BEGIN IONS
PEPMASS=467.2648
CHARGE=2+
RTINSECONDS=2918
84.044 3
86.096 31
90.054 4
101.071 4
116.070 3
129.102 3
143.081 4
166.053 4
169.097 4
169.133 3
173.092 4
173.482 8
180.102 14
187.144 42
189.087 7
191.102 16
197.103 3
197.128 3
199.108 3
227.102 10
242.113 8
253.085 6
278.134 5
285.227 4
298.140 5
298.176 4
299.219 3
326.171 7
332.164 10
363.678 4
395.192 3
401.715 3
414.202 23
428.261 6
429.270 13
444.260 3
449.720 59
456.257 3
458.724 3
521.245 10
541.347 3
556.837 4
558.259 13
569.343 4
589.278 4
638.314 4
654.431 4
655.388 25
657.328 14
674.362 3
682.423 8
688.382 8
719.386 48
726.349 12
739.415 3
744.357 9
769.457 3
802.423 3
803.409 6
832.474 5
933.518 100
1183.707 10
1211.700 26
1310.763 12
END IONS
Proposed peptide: TLGRIM[Oxidation]NL (confidence 99%)
Modified residues: oxidation on M6; Chemical formula: C39H72N12O12S; Theoretical neutral mass: 932.5113 Da; Error: +4.0 ppm; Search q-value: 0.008; Protein match: NudC domain-containing protein 1 (NUDCD1, Q96RS6); Location: 80-87; Protein's organism: Homo sapiens; Measured neutral mass: 932.515 Da; Stretches of unproven order: G3-R4
Annotation: 933.518 = precursor, 719.386 = y6, 187.144 = a2, 86.096 = imm L/I, 655.388 = y6-CH4SO, 688.382 = b6, 428.261 = b4, 832.474 = y7, 802.423 = b7, 541.347 = b5, 197.128 = b2-H2O, 401.715 = b7++
Likely also present: LM[Oxidation]APEVSTA (2+, m/z 467.73): 90.054 = y1, 191.102 = y2, 278.134 = y3, 332.164 = b3, 558.259 = b5, 657.328 = b6, 744.357 = b7

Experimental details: The sample originates from Homo sapiens. The sample: run type: fraction series; strain: SK-N-MC expressing HLA-A*02:01; material: cells; health: Ewing sarcoma; treatment: untreated; extract: HLA class I peptides (bb7.2 immunoprecipitation); fraction: 4. The peptides were analyzed without enzymatic digestion. Instrument used: Orbitrap Fusion.